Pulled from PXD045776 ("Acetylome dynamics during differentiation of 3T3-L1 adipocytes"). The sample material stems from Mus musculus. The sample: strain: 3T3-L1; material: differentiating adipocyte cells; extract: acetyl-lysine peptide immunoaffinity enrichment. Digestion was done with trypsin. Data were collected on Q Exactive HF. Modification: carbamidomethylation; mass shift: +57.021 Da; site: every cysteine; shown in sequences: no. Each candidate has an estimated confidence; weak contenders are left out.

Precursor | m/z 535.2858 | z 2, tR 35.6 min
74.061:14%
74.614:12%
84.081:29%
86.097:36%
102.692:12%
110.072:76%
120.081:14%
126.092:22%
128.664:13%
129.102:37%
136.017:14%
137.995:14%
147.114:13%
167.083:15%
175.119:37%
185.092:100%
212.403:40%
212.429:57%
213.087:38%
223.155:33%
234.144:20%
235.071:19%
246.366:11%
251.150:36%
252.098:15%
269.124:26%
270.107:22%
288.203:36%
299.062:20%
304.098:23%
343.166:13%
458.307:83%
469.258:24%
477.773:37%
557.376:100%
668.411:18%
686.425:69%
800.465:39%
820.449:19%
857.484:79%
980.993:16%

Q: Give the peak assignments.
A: 175.119: y1; 288.203: y2; 458.307: y3; 557.376: y4; 686.425: y5; 800.465: y6; 857.484: y7; 477.773: y8^2; 213.087: b2; 270.107: b3; 668.411: y5-H2O; 469.258: y8-NH3^2; 252.098: b3-H2O; 185.092: a2; 269.124: PGN internal; 86.097: imm L/I; 126.092: imm K(ac)-NH3

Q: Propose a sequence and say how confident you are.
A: {"DPGNEVK(+42.01)LR": "secure"}

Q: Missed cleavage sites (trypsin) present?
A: No missed sites.

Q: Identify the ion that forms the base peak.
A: Peak at m/z 557.376, assigned y4: the last 4 residues (VKLR), charge 1+.

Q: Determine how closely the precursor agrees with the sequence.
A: Calculation gives m/z 535.2855, hence an error of +0.6 ppm.

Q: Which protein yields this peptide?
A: Enoyl-CoA delta isomerase 2 (Eci2, Q9WUR2), residues 54 to 62.